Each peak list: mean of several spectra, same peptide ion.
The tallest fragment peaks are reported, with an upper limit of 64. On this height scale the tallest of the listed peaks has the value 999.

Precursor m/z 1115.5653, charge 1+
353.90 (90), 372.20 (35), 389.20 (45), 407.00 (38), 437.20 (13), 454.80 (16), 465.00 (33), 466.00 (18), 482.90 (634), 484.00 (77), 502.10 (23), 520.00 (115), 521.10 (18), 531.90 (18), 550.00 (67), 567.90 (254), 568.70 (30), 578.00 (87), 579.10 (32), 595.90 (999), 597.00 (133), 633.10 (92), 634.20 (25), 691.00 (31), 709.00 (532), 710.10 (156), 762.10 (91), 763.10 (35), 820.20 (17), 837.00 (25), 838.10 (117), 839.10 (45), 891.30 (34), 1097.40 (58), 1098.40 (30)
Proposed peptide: Q(pyro)LEEILEMK 0.99
Cleavages seen: 5 of 8
Interpreted peaks: b3 353.90; b4-H2O 465.00; b4 482.90; b4+i 484.00; y4 520.00; y4+i 521.10; a5 567.90; b5-H2O 578.00; b5-H2O+i 579.10; b5 595.90; b5+i 597.00; y5 633.10; y5+i 634.20; b6-H2O 691.00; b6 709.00; b6+i 710.10; y6 762.10; y6+i 763.10; b7 838.10; b7+i 839.10

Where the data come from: The sample was sourced from Rattus norvegicus. Fragment ions were generated by CID. Fragment masses are of low resolution, good to about 0.5 m/z.